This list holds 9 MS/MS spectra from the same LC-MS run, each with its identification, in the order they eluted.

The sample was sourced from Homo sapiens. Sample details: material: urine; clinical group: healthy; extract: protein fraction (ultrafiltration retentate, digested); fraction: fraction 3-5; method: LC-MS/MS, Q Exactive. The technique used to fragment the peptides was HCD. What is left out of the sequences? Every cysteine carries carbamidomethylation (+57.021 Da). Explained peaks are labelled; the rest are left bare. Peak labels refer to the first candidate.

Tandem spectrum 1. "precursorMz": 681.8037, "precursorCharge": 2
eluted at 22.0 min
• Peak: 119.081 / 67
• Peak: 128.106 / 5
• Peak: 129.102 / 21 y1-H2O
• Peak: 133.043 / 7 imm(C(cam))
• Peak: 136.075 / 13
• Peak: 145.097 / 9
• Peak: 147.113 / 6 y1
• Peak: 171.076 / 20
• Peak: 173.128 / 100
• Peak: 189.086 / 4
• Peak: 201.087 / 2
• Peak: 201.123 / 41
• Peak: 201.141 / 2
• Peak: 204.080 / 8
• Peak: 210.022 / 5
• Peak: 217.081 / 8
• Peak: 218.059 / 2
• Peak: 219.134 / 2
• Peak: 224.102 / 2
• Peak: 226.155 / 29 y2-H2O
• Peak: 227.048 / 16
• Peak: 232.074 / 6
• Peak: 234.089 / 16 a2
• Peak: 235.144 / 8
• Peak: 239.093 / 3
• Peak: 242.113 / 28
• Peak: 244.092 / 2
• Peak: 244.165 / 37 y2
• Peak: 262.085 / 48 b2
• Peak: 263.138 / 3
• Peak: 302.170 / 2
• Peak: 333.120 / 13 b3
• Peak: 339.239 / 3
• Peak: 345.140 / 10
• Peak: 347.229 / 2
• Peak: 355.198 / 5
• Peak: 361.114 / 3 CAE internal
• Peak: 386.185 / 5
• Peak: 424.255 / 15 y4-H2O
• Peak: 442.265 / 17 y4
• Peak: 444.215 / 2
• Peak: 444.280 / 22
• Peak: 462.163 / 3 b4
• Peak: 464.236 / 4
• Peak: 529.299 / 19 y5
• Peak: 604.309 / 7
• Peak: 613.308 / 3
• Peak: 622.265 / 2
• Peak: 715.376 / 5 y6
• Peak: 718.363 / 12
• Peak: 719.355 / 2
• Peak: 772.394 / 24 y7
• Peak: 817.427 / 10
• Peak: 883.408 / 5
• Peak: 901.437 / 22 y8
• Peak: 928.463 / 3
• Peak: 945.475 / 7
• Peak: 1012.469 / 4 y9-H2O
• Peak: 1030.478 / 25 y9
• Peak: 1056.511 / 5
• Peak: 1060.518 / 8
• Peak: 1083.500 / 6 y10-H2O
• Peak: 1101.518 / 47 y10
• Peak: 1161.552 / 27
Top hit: TCAEEGWSPTPK
Confidence: 0.99
Alternative assignments: none
Mods: only the fixed ones; Formula: C58H87N15O21S; Precursor error: +0.5 ppm; Order not fixed by the main ion series: T1-C2, P9-T10

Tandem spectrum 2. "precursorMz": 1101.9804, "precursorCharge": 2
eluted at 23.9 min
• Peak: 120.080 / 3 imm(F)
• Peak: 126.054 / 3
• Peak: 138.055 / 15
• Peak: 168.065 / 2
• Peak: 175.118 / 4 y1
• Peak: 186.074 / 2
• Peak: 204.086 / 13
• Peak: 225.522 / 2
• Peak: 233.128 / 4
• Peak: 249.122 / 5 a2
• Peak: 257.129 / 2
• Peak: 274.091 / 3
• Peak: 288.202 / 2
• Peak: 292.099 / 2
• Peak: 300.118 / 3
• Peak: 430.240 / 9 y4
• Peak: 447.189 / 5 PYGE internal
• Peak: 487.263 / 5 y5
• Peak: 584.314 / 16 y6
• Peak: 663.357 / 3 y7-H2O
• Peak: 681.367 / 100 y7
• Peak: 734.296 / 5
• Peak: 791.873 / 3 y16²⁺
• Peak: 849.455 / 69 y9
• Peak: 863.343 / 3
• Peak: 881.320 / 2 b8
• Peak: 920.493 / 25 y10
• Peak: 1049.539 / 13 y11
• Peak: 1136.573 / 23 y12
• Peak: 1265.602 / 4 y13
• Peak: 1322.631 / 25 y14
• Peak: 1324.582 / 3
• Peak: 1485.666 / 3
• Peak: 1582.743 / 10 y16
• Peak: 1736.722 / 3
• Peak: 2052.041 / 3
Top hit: FEDDGGPYGESEAPAPPGPGTR
Confidence: 0.99
Alternative assignments: none
Mods: none; Formula: C95H135N25O36; Precursor error: -1.8 ppm; Order not fixed by the main ion series: F1-G6, P7-Y8, P14-A15, P19-T21

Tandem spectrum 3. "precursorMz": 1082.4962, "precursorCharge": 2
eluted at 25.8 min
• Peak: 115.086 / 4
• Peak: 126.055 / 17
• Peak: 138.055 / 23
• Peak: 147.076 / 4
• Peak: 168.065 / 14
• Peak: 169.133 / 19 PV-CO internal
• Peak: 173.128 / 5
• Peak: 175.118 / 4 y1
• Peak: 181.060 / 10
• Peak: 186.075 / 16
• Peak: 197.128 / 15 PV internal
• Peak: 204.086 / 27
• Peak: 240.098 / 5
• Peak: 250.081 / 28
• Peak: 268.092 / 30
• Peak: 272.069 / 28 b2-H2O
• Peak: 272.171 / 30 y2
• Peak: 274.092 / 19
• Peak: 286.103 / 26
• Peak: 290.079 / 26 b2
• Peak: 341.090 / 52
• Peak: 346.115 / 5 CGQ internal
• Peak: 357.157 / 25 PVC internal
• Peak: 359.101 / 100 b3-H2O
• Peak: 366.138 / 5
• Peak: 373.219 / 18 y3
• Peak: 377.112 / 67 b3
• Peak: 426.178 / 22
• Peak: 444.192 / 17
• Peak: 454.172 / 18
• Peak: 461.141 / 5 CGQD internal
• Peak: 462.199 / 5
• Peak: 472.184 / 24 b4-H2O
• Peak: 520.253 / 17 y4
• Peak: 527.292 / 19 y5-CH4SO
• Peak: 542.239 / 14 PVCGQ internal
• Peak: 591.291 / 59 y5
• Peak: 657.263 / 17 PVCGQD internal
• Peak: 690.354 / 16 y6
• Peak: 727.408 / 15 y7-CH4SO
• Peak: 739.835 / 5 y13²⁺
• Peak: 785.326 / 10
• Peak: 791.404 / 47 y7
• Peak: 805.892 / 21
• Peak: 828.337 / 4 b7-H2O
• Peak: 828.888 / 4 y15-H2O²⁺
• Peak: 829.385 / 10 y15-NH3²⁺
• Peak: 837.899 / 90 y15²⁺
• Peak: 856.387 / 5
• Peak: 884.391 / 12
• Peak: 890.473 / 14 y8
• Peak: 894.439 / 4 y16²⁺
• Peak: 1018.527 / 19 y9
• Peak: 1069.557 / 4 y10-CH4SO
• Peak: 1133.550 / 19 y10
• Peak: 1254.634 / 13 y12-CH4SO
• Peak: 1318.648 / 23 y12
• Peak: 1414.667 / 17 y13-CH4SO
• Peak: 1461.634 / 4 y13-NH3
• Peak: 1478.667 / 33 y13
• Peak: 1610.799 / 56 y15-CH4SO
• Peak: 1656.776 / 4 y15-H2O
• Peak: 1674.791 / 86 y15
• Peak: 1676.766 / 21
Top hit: ECSIPVCGQDQVTVAM(ox)TPR
Confidence: 0.99
Alternative assignments: none
Mods: oxidation on M16; Formula: C87H146N26O32S3; Precursor error: +0.9 ppm; Order not fixed by the main ion series: E1-C2, P5-V6, G8-Q9

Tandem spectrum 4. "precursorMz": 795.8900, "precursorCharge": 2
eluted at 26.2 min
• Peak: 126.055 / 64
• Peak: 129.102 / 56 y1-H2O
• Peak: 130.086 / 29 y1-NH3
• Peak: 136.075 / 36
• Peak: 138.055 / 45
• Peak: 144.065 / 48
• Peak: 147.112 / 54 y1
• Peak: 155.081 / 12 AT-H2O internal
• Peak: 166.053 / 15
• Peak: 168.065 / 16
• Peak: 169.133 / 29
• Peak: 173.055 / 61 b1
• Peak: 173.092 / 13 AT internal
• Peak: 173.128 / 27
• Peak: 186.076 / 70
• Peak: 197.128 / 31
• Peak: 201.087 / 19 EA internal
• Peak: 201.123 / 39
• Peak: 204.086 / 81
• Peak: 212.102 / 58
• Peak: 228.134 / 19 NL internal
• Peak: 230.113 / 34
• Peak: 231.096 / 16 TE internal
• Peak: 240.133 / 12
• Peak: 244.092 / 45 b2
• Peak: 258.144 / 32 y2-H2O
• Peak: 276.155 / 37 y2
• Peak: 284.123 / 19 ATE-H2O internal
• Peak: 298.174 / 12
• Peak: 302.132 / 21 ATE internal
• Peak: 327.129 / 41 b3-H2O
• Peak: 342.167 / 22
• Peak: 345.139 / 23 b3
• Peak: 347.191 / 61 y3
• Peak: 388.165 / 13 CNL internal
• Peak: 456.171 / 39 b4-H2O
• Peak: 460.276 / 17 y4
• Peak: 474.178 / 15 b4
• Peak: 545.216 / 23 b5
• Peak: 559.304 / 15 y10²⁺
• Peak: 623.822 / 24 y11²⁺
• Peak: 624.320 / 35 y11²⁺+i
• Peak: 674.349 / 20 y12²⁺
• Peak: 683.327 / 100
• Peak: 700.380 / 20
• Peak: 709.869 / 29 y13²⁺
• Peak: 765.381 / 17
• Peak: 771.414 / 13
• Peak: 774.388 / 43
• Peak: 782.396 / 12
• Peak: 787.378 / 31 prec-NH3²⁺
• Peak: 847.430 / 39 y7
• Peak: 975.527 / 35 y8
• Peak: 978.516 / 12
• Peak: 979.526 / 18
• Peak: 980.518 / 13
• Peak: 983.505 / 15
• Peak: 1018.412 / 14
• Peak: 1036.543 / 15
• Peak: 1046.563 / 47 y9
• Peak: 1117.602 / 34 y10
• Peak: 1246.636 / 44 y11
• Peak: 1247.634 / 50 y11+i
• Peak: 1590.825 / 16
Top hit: (carb)-EATEAAKCNLLAEK
Confidence: 0.99
Alternative assignments: none
Mods: carbamylation on the N-terminus; Formula: C65H111N19O25S; Precursor error: -4.1 ppm; Order not fixed by the main ion series: C8-L10

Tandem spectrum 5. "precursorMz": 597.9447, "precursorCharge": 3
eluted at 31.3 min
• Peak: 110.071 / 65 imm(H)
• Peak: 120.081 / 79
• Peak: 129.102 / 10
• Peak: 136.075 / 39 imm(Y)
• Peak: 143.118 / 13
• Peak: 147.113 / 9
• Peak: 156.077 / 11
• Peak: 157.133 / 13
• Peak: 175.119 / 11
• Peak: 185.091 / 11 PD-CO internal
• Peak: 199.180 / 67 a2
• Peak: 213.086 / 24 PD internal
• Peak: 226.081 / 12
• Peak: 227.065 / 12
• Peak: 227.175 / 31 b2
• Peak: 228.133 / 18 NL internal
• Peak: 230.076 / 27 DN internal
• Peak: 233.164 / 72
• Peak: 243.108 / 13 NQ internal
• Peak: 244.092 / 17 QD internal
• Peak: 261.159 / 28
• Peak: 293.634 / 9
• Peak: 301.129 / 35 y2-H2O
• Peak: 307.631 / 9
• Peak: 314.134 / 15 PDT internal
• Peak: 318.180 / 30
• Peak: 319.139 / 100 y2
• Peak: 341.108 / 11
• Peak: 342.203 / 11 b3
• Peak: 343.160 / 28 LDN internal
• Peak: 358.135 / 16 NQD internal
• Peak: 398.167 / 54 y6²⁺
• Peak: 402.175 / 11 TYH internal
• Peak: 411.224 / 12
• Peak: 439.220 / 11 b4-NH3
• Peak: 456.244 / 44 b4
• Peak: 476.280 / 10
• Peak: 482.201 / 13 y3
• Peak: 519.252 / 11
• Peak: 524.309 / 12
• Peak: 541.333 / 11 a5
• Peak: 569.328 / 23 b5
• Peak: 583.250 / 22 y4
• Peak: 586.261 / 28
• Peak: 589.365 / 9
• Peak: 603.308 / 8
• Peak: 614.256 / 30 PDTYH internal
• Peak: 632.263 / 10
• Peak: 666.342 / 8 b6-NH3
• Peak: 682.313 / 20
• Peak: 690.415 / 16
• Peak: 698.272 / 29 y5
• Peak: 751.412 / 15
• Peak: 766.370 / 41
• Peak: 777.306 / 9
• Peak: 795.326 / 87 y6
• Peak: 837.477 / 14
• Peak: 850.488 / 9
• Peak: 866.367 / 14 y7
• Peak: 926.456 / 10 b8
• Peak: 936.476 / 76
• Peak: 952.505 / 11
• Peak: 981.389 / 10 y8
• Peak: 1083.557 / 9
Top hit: LLDNLNQDAPDTYHY
Confidence: 0.99
Alternative assignments: none
Mods: none; Formula: C79H114N20O28; Precursor error: +0.6 ppm; Order not fixed by the main ion series: N6-Q7, H14-Y15

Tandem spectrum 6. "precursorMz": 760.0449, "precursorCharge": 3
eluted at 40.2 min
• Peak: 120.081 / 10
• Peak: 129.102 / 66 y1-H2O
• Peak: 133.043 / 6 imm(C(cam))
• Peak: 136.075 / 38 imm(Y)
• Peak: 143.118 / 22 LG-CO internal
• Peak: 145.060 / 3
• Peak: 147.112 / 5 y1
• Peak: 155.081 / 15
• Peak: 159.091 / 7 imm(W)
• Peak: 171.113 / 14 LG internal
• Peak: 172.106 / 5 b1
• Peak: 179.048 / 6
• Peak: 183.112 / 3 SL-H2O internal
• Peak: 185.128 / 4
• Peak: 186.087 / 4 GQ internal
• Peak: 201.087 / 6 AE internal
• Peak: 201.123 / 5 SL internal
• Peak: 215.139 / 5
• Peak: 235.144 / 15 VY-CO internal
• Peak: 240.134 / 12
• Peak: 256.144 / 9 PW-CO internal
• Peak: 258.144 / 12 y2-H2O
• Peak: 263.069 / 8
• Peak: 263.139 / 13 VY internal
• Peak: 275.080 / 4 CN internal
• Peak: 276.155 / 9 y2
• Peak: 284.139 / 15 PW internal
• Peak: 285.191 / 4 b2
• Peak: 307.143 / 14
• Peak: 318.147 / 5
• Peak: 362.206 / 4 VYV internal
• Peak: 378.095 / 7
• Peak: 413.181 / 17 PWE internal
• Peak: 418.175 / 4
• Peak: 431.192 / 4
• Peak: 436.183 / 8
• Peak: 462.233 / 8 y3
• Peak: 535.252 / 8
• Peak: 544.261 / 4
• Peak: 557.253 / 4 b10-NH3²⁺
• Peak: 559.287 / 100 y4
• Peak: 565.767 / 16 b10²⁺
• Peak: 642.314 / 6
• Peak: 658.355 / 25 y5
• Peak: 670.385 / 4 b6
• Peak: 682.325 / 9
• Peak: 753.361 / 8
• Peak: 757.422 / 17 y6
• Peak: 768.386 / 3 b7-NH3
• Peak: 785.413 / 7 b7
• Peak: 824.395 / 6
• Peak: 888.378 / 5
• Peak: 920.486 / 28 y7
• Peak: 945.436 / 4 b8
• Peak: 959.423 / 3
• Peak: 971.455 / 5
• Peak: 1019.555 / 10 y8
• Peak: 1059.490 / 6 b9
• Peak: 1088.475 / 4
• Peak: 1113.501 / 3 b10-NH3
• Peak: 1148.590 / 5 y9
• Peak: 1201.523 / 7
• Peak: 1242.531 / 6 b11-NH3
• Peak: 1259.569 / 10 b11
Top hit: (carb)-KLGQSLDCNAEVYVVPWEK
Confidence: 0.99
Alternative assignments: none
Mods: carbamylation on the N-terminus; Formula: C101H156N26O32S; Precursor error: +1.3 ppm; Order not fixed by the main ion series: G3-L6

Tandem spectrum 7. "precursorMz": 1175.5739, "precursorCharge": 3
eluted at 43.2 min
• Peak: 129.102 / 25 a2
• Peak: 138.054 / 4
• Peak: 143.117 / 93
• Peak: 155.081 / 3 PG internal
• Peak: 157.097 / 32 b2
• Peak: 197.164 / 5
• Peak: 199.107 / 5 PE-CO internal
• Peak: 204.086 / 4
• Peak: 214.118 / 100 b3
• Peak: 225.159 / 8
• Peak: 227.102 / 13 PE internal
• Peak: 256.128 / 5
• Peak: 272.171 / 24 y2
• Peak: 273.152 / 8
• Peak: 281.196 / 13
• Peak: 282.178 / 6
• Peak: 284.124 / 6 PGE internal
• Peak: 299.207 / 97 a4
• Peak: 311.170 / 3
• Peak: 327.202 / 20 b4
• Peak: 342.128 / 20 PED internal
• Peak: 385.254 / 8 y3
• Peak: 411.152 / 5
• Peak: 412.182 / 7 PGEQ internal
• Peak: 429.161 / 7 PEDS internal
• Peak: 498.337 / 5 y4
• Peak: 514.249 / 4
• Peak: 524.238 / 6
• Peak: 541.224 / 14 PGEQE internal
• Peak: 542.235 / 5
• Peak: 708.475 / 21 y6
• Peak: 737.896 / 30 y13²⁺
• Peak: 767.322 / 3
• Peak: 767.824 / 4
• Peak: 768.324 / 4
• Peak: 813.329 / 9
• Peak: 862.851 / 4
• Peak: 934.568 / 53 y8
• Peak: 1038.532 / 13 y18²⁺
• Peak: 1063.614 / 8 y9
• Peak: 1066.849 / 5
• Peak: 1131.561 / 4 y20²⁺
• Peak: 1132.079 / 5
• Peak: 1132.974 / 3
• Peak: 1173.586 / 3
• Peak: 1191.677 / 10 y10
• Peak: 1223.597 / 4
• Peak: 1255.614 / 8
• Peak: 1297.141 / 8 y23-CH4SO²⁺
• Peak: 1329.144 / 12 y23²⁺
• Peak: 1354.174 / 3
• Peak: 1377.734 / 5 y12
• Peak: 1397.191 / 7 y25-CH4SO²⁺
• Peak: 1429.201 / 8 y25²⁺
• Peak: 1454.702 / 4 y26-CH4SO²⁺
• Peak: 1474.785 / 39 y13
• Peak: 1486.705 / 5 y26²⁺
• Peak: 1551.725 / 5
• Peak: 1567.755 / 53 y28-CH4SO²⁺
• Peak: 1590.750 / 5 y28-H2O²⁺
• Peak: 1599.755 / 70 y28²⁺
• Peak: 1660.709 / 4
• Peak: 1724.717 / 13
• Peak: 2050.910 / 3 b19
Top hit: GVGIPEDSIFTM(ox)ADRGECVPGEQEPEPILIPR
Confidence: 0.99
Alternative assignments: none
Mods: oxidation on M12; Formula: C152H242N40O52S2; Precursor error: +1.0 ppm; Order not fixed by the main ion series: G1-V2, P5-E6, S8-I9, F10-M12, A13-D14, R15-V19, G21-E22, P25-E26, P27-I28, P31-R32

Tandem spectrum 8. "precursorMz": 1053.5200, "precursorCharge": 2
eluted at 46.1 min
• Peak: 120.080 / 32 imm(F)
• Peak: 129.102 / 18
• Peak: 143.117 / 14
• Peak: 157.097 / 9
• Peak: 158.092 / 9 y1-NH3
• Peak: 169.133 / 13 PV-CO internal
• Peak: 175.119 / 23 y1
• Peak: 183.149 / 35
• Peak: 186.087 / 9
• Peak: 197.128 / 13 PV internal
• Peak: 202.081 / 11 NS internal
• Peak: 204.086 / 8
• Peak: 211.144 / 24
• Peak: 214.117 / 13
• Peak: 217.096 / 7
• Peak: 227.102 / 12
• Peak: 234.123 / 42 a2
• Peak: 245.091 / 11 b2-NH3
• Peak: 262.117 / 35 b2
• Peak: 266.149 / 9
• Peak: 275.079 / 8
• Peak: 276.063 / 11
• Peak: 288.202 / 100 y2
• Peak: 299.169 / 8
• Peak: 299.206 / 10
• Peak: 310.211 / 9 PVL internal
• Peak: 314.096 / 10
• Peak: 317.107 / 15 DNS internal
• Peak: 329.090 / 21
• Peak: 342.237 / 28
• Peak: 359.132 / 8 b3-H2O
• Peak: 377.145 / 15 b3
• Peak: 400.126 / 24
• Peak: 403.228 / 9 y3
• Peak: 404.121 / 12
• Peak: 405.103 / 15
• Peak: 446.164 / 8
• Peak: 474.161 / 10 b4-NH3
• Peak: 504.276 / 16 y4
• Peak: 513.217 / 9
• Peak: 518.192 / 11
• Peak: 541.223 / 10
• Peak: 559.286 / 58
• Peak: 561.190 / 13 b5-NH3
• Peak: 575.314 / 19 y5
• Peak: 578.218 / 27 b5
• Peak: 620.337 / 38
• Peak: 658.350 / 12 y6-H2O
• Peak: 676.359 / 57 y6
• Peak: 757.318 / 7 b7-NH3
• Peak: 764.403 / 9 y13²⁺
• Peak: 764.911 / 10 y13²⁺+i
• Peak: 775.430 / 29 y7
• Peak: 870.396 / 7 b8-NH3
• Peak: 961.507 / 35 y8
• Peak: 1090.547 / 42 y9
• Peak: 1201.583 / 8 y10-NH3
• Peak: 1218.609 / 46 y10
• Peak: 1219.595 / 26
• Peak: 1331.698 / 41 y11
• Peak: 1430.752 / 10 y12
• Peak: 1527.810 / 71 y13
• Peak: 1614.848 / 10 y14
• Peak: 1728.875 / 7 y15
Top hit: NFDNSPVLQEWVTATDIR with an M+1 precursor
Confidence: 0.90
Alternative assignments: none
Mods: none; Formula: C93H141N25O31; Order not fixed by the main ion series: N1-F2

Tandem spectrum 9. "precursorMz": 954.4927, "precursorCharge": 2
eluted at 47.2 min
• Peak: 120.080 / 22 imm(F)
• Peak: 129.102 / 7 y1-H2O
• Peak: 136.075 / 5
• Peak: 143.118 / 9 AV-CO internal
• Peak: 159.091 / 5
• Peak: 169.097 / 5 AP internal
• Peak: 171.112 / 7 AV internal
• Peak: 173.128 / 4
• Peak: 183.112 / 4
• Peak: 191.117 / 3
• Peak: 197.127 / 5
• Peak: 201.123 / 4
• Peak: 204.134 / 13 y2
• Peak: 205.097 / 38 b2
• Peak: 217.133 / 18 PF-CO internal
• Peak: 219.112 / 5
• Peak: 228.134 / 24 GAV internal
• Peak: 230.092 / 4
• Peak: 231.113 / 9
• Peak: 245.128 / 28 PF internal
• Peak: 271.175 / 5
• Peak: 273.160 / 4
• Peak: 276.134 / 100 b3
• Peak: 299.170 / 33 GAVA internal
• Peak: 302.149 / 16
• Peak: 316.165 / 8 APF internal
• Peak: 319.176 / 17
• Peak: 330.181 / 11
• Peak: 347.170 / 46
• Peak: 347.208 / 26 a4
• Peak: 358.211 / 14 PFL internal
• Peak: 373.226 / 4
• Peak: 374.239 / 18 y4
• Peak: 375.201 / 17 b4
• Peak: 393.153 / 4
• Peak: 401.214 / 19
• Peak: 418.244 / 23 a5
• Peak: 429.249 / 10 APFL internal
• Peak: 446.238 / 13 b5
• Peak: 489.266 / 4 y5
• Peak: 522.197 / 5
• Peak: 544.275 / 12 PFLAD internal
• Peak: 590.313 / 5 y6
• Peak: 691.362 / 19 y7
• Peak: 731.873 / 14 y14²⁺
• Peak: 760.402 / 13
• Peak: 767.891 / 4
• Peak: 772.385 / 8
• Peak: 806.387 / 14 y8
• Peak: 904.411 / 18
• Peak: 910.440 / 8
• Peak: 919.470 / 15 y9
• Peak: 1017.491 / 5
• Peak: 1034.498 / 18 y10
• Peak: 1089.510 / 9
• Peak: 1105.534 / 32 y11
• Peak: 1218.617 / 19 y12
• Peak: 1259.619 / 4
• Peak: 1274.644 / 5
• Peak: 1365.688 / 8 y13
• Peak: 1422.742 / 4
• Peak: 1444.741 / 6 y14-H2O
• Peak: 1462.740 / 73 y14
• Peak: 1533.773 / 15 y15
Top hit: FGAVAPFLADLDTTDGLGK
Confidence: 0.99
Alternative assignments: none
Mods: none; Formula: C87H134N20O28; Precursor error: +1.7 ppm; Order not fixed by the main ion series: F1-G2, G16-L17, G18-K19